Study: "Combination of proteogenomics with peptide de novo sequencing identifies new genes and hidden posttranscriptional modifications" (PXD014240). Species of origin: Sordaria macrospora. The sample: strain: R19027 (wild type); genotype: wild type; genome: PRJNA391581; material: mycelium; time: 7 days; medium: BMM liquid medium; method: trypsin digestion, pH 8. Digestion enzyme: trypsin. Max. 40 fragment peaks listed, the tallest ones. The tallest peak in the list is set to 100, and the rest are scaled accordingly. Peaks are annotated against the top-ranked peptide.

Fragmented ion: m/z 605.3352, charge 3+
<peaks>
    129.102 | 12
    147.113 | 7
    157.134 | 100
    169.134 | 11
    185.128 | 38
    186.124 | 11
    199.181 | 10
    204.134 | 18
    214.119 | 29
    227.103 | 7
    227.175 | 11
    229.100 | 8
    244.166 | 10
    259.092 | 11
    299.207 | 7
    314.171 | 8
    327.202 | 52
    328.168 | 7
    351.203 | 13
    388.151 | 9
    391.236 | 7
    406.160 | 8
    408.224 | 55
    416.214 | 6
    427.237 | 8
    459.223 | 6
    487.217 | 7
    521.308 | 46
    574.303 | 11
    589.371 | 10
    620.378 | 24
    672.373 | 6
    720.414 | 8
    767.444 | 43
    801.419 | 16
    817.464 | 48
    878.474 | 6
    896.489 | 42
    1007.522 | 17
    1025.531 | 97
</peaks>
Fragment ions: 129.102 -> y1-H2O | 147.113 -> y1 | 244.166 -> y2 | 391.236 -> y3 | 589.371 -> y5 | 672.373 -> b6 | 720.414 -> y6 | 801.419 -> b7 | 817.464 -> y7
Rank 1: LKEMGLEPVPMVVFPK
Confidence: good, 90%
Elemental formula: C85H140N18O21S2
Calculated monoisotopic mass: 1812.9882 Da
Precursor mass error: -2.4 ppm
Cleavages seen: 8 of 15
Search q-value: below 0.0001
Organism: Sordaria macrospora
Observed mass: 1812.984 Da
Another precursor seems to contribute: AIEEFVLGFGK (2+), giving 185.128 -> b2 | 204.134 -> y2 | 314.171 -> b3 | 351.203 -> y3 | 408.224 -> y4 | 521.308 -> y5 | 620.378 -> y6 | 767.444 -> y7 | 896.489 -> y8 | 1025.531 -> y9